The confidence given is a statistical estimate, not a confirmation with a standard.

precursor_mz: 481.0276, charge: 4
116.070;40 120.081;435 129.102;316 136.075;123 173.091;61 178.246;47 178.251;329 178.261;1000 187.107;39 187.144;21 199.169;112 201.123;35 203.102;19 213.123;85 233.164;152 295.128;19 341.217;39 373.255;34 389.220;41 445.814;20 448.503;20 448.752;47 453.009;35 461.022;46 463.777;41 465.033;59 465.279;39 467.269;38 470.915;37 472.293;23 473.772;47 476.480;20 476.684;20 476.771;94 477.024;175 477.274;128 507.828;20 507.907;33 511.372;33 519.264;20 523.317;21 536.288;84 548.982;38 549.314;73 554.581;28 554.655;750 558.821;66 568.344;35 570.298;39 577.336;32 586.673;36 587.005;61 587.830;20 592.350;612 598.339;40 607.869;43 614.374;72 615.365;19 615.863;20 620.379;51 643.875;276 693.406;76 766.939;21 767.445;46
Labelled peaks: 558.821: y9++, 615.365: y10++, 643.875: y11++, 693.406: y12++, 766.939: y13++, 598.339: y15+++, 389.220: b3, 536.288: b4, 472.293: b4-CH4SO, 519.264: b4-NH3, 476.771: prec-NH3++++, 120.081: immonium F, 477.024: prec-NH3++++ iso1, 477.274: prec-NH3++++ iso2, 615.863: y10++ iso1
Peptide matches:
- KM(+15.99)IFVGIKKKEERADL 0.90
Modifications: oxidation on M2 | Precursor error: -2.8 ppm | Explained intensity: 23% | Bonds covered: 6 of 15

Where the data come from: organism=Homo sapiens. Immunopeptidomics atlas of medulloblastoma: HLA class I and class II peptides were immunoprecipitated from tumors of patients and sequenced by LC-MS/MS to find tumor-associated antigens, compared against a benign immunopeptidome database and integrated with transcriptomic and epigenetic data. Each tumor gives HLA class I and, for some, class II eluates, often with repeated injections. No protease step here; the peptides were measured undigested. The spectra come from Orbitrap Fusion Lumos, and fragmentation was by HCD.